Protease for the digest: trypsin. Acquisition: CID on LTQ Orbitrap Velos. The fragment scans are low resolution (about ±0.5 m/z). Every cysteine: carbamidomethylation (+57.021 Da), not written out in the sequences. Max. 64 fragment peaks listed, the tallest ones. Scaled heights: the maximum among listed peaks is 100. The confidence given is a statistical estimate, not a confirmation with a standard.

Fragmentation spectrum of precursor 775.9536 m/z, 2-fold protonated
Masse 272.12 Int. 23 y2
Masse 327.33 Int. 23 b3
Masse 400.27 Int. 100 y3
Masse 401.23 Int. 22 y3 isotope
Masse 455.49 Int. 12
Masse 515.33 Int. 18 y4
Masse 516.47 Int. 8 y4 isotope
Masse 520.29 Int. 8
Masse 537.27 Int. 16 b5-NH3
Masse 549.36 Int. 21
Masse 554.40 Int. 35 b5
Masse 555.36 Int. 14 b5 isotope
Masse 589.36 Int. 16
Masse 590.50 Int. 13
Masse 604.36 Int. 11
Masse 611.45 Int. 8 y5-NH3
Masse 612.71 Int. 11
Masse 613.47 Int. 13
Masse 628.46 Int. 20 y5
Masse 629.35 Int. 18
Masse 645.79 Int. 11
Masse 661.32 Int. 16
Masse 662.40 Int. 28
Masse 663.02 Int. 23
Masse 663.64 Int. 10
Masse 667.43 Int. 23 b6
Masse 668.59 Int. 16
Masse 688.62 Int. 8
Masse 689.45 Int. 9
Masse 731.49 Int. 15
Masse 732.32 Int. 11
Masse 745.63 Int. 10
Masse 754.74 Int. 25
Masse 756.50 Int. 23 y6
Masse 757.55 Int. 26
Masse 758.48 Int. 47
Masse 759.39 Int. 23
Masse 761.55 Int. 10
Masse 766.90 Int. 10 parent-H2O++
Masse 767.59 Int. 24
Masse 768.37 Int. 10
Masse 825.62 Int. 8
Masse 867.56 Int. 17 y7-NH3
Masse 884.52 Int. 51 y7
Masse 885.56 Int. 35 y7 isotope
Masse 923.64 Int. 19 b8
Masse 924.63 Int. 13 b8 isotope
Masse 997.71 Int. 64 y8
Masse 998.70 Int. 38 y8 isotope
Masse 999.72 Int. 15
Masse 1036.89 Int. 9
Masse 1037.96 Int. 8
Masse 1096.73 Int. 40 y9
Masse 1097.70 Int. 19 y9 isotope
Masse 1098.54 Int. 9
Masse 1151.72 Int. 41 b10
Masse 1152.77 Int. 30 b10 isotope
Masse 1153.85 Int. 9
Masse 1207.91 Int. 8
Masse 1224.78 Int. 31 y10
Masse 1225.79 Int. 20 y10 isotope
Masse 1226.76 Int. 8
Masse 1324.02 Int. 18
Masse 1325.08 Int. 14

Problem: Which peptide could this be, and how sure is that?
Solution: NIVQVIQQLDKPR
Assignment confidence: near certain

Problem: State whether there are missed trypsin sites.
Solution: None present.